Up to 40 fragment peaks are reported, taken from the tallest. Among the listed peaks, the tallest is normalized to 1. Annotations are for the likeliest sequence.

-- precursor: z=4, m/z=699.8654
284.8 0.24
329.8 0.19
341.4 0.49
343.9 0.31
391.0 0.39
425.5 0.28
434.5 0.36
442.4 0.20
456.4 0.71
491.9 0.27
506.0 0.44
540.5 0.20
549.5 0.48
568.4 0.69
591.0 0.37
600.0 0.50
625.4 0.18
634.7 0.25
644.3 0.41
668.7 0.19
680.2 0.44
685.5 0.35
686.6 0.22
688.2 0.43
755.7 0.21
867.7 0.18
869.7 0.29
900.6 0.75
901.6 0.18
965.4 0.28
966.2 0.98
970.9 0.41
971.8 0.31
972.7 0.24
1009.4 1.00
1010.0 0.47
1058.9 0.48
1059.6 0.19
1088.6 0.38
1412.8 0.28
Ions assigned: 688.2 y11 2+; 965.4 y17 2+; 644.3 y17 3+; 1009.4 y18 2+; 1058.9 y19 2+; 568.4 b3; 284.8 b3 2+; 341.4 b4 2+; 391.0 b5 2+; 867.7 b6; 434.5 b6 2+; 668.7 b11 2+; 634.7 b16 3+; 425.5 b6-H2O 2+; 540.5 a3
Likeliest peptide: [TMT6plex]-NSHLVSPAVSNSHQNVLSNYFPR (confidence 90%)
Modifications: a TMT 6/10/11-plex tag on the N-terminus; Monoisotopic mass: 2795.4306 Da; Mass error: +0.7 ppm; Matched intensity: 39%; Protein: DNA-dependent metalloprotease SPRTN (SPRTN, Q9H040); Position in protein: 312-334; Taxon: Homo sapiens; Precursor neutral mass: 2795.432 Da

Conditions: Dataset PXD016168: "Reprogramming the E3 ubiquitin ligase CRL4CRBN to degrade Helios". The specimen is from Homo sapiens. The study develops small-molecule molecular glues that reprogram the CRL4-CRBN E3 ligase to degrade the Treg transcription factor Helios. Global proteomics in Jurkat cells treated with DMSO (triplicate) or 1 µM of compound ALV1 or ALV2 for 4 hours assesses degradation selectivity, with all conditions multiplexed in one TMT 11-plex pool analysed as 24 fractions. Sample details: run type: fraction series; strain: Jurkat; material: cells; health: T-cell acute lymphoblastic leukemia cell line; time: 4 hours; tmt channels: vehicle (DMSO) x3, ALV1 1 µM, ALV2 1 µM; fraction: 24. Enzyme used for proteolysis: trypsin. Measured on Orbitrap Fusion Lumos (CID). Fragment m/z values are accurate only to about 0.5.